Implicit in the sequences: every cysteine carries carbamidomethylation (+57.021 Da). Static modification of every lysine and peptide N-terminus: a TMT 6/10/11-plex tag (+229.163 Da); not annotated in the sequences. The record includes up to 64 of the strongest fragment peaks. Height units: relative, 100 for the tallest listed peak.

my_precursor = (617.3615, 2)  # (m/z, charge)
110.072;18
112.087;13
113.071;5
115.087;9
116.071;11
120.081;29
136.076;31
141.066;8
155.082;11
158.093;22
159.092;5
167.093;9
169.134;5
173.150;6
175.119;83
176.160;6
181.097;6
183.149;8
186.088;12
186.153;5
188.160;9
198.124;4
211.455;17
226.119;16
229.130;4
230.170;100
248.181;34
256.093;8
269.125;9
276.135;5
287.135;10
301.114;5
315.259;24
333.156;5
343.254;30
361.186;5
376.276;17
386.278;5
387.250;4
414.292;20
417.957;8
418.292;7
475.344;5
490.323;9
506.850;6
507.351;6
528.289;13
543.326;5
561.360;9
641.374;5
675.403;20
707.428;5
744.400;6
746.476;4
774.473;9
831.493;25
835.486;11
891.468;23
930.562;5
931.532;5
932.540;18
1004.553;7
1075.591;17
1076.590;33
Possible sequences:
1. IFQGVGVER, probability 0.99
Modified residues: only the fixed ones
Theoretical neutral mass: 1232.7080 Da
Mass error: +0.4 ppm
Species: Synechococcus elongatus
Order not shown by the fragments: Q3-G4
What each peak is:
110.072;18 none
112.087;13 R-NH3 immonium
113.071;5 none
115.087;9 none
116.071;11 none
120.081;29 F immonium
136.076;31 none
141.066;8 none
155.082;11 none
158.093;22 y1-NH3
159.092;5 none
167.093;9 none
169.134;5 none
173.150;6 none
175.119;83 y1
176.160;6 none
181.097;6 none
183.149;8 none
186.088;12 none
186.153;5 none
188.160;9 none
198.124;4 none
211.455;17 none
226.119;16 none
229.130;4 none
230.170;100 tag ion
248.181;34 none
256.093;8 none
269.125;9 none
276.135;5 none
287.135;10 y2-NH3
301.114;5 none
315.259;24 a1
333.156;5 int(FQG)
343.254;30 b1
361.186;5 none
376.276;17 none
386.278;5 none
387.250;4 none
414.292;20 none
417.957;8 none
418.292;7 none
475.344;5 none
490.323;9 b2
506.850;6 none
507.351;6 none
528.289;13 none
543.326;5 none
561.360;9 none
641.374;5 none
675.403;20 b4
707.428;5 none
744.400;6 y7
746.476;4 a5
774.473;9 b5
831.493;25 b6
835.486;11 none
891.468;23 y8
930.562;5 b7
931.532;5 none
932.540;18 none
1004.553;7 none
1075.591;17 none
1076.590;33 none

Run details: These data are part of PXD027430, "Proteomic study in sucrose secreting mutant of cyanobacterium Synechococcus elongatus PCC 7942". This one is from Synechococcus elongatus PCC 7942 = FACHB-805. Conditions of this sample: strain: PCC 7942. Proteins were subjected to digestion with trypsin. The experiment used Q Exactive HF as its mass spectrometer.